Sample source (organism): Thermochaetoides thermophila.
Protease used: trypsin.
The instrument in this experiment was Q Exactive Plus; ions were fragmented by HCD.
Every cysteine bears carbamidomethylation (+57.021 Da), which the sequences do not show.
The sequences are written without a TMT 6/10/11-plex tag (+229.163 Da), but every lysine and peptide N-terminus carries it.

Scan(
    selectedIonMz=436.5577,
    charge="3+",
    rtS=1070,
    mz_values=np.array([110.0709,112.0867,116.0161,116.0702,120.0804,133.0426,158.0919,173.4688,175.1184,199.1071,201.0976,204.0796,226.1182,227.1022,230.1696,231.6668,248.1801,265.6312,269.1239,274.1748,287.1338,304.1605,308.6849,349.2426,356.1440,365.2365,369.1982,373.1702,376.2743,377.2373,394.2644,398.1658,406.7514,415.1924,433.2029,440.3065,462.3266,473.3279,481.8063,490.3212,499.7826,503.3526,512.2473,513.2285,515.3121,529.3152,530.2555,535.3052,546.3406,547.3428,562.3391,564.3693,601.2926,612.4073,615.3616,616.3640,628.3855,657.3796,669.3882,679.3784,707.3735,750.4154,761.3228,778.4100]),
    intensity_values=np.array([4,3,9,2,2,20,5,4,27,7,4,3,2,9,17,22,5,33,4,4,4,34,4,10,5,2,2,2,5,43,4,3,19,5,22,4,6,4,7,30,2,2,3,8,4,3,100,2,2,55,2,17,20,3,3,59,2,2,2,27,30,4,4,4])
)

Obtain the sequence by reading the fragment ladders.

Neutral mass 1306.651 Da (precursor m/z 436.5577, 3+).

From a start of water plus a proton (19.018), the y ions read from the C-terminal end:
y1 175.1184: +156.1006 = R
y2 304.1605: +129.0421 = E
y3 433.2029: +129.0424 = E
y4 530.2555: +97.0526 = P
y5 601.2926: +71.0371 = A
y6 761.3228: +160.0302 = C(+57.02)
Spacing between the final y ion and MH+: 546.34 = a gap, left open

b ions in order from the N-terminus, measured from a proton (1.007):
b1 377.2373: +376.2300 = F with the terminal +229.16
b2 490.3212: +113.0839 = L/I
b3 547.3428: +57.0216 = G
b4 707.3735: +160.0307 = C(+57.02)
b5 778.4100: +71.0365 = A

We match the spectrum to FIGCAPEER, calculated mass 1306.654 Da. Note that the steps do not separate L from I.

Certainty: 0.99
Peak annotations: y1 = 175.1184; y2 = 304.1605; y3 = 433.2029; y4 = 530.2555; y4++ = 265.6312; y5 = 601.2926; y6 = 761.3228; b1 = 377.2373; b2 = 490.3212; b3 = 547.3428; b4 = 707.3735; b5 = 778.4100; y1-NH3 = 158.0919; y2-NH3 = 287.1338; y3-H2O = 415.1924; y4-H2O = 512.2473; y4-NH3 = 513.2285; a1 = 349.2426; a2 = 462.3266; a4 = 679.3784; a5 = 750.4154; internal-PE-CO = 199.1071; internal-PE = 227.1022; internal-PEE = 356.1440; R-NH3 immonium = 112.0867; F immonium = 120.0804; C(cam) immonium = 133.0426; whole tag = 230.1696